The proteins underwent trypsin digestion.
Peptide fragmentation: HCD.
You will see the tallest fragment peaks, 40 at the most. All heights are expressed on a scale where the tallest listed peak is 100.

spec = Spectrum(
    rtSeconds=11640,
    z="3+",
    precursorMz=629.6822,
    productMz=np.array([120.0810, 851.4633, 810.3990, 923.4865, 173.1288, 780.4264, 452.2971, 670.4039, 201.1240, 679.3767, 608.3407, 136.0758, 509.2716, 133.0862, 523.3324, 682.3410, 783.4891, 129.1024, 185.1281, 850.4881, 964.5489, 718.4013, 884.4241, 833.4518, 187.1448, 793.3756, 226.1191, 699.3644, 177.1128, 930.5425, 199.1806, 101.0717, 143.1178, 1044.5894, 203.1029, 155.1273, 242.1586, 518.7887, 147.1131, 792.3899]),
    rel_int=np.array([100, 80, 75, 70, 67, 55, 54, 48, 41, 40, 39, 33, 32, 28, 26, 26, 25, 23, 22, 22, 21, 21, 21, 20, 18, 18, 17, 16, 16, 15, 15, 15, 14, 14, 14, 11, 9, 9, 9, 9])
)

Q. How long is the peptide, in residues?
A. It contains 17 residues.

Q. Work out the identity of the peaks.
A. 147.11 -> y1 +K, 509.27 -> y4 +YQA, 608.34 -> y5 +V, 679.38 -> y6 +A, 780.43 -> y7 +T, 851.46 -> y8 +A, 964.55 -> y9 +L, 177.11 -> b3²⁺ +(pyro)-QLK, 682.34 -> b6 +EAE, 810.40 -> b7 +Q, 923.49 -> b8 +I, 518.79 -> b9²⁺ +L, 129.10 -> y1-H2O, 201.12 -> y2-NH3, 833.45 -> y8-H2O, 792.39 -> b7-H2O, 793.38 -> b7-NH3, 185.13 -> int. LA, 101.07 -> imm Q, 136.08 -> imm Y

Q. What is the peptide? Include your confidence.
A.
* (pyro)-QLKEAEQILATAVYQAK 99%

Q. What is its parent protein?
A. Mediator of RNA polymerase II transcription subunit 4 (MED4, Q9NPJ6), residues 113 to 129.

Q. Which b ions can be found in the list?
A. b3, b6, b7, b8 and b9.

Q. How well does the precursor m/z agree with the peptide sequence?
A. The computed m/z is 629.6789; the error is therefore +5.2 ppm.